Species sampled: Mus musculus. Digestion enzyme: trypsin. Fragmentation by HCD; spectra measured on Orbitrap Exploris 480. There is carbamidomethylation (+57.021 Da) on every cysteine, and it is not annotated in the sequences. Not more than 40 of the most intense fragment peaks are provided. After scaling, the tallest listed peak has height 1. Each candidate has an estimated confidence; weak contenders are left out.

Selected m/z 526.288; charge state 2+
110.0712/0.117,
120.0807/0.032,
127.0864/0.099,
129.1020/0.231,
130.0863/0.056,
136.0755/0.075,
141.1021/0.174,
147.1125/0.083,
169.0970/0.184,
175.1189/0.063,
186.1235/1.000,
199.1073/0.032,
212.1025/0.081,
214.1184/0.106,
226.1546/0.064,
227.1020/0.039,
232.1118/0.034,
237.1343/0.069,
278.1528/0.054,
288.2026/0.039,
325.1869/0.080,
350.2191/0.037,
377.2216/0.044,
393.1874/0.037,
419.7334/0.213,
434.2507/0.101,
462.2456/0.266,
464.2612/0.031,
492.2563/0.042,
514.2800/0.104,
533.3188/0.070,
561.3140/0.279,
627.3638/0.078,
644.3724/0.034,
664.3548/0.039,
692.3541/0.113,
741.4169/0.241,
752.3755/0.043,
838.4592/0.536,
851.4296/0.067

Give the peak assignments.
110.0712 immonium H, 129.1020 y1-18, 130.0863 y1-17, 147.1125 y1, 186.1235 a2, 212.1025 PN internal, 214.1184 b2, 237.1343 HV internal, 278.1528 y2, 325.1869 PNL internal, 350.2191 LHV internal, 377.2216 y3, 419.7334 y7^2, 462.2456 PNLH internal, 464.2612 NLHV internal, 514.2800 y4, 561.3140 PNLHV internal, 627.3638 y5, 692.3541 PNLHVM internal, 838.4592 y7

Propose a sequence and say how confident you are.
- NVPNLHVMK, 99%